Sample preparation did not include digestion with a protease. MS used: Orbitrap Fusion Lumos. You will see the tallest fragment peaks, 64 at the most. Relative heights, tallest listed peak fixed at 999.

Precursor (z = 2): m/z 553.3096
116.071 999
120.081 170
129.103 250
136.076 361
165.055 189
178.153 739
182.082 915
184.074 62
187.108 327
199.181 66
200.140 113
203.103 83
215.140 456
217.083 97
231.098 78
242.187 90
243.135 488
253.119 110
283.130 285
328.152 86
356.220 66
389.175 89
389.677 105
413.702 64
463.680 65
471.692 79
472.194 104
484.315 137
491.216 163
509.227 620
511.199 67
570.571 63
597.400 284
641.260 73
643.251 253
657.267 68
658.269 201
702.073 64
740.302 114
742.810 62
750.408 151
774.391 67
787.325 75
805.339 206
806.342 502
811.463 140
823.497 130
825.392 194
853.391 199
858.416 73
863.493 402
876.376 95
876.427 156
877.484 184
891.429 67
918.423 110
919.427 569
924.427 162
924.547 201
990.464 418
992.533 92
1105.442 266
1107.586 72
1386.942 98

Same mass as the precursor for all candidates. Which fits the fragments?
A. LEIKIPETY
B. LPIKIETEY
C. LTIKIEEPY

A, i.e. LEIKIPETY. Matching b and y ions: 12 for A, 3 for B and 4 for C.

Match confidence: near certain
Peak identities:
y1	182.082
y4	509.227
b2	243.135
a2	215.140
y7	863.493
imm(Y)	136.076
y2	283.130
b5	597.400
b8	924.547
y4-H2O	491.216
y6	750.408
b4	484.315
b7	823.497
y8	992.533
internal PET	328.152
b3	356.220